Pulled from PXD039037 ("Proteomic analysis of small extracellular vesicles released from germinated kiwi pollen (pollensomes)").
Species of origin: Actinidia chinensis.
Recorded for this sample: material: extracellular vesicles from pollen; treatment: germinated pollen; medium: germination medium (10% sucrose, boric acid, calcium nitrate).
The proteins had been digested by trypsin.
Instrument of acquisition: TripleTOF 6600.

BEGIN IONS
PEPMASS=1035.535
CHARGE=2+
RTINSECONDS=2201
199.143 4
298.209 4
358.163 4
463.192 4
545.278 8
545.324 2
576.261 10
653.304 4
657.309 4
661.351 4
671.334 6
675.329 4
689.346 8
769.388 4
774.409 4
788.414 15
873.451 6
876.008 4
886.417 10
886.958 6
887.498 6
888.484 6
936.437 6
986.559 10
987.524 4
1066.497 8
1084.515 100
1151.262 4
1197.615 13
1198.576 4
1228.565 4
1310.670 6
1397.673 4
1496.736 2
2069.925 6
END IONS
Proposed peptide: VVVPYDSLIPTPEDPAETK, high, 90%
Elemental formula: C94H148N20O32
Share of listed intensity explained: 59%
Protein: UTP--glucose-1-phosphate uridylyltransferase (CEY00_Acc05339, A0A2R6RJ79)
Position in protein: 62-80
Taxon: Actinidia chinensis
Neutral mass: 2069.055 Da
Order not shown by the fragments: P4-S7, P10-T11, P12-K19
Assignments:
ion	m/z
b2	199.143
b3	298.209
internal PYDSL	576.261
internal PYDSLI	689.346
y8	886.417
b9	986.559
y10-H2O	1066.497
y10	1084.515
y11	1197.615
y12	1310.670